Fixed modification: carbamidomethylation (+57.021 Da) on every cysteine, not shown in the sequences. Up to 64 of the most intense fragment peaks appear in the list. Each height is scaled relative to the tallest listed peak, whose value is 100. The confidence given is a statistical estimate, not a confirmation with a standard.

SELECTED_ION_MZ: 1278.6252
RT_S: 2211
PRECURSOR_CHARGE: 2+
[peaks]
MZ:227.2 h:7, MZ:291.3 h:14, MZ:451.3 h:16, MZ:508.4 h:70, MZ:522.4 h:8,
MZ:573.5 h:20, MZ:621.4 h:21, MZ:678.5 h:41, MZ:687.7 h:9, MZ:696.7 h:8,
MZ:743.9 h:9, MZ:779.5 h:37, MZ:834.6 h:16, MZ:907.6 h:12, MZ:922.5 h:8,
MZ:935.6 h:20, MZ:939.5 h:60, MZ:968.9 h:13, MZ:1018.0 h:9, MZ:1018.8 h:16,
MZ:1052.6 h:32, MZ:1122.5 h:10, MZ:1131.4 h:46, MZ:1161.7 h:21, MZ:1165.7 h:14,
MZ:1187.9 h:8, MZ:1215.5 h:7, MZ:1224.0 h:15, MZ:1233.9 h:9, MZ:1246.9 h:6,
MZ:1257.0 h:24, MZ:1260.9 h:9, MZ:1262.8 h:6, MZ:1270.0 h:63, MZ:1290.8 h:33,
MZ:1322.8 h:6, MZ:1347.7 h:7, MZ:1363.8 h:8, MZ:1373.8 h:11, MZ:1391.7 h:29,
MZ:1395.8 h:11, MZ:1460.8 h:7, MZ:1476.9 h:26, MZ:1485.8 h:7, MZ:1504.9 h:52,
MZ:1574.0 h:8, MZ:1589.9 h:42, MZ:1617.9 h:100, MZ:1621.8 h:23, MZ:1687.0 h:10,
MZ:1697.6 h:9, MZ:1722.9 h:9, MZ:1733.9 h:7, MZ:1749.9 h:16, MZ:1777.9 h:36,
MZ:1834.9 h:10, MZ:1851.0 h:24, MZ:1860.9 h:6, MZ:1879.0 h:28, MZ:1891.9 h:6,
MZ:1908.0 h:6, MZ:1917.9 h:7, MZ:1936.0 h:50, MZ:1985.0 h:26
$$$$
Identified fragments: 291.3 (y3 +SGK) | 451.3 (y4 +C) | 508.4 (y5 +G) | 779.5 (y8 +TGI) | 939.5 (y9 +C) | 1052.6 (y10 +L) | 1165.7 (y11 +L) | 1395.8 (y13 +ET) | 1621.8 (y15 +PE) | 1722.9 (y16 +T) | 1936.0 (y18 +GR) | 1018.0 (y19²⁺ +V) | 1131.4 (y21²⁺ +PE) | 1187.9 (y22²⁺ +L) | 522.4 (b5) | 834.6 (b8 +VGR) | 935.6 (b9 +T) | 1161.7 (b11 +PE) | 1290.8 (b12 +E) | 1391.7 (b13 +T) | 696.7 (b13²⁺) | 1504.9 (b14 +L) | 1617.9 (b15 +L) | 1777.9 (b16 +C) | 922.5 (y9-NH3) | 1373.8 (b13-H2O) | 907.6 (a9) | 1262.8 (a12) | 1363.8 (a13) | 1476.9 (a14) | 1589.9 (a15) | 1851.0 (a17) | 1908.0 (a18) | 621.4 (y6 or b6) | 678.5 (y7 or b7) | 968.9 (y18²⁺ or b18²⁺) | 1879.0 (y17 or b17) | 1270.0 (parent-H2O²⁺)
Candidates:
1) [Gln->pyro-Glu]-QALPEVGRTPEETLLCTGIGCSGK (99%)
Chemical formula: C107H178N30O38S2 | Theoretical neutral mass: 2555.2360 Da | Share of listed intensity explained: 79% | Order not fixed by the main ion series: Q1-A2, P4-E5, G7-R8, P10-E11, T17-I19, S22-K24

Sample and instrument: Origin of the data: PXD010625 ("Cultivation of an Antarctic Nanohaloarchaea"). The sample: run type: fraction series; organism: Candidatus Nanohaloarchaeum antarcticus with Halorubrum lacusprofundi (enrichment co-culture); material: cells (whole cell protein extract); extract: SDS-PAGE gel slice, in-gel trypsin digest; fraction: gel slice below 52 kDa. The peptides come from proteins digested with trypsin. Note that the instrument was Orbitrap Fusion Lumos. Low-resolution MS/MS; allow 0.5 m/z on fragment masses.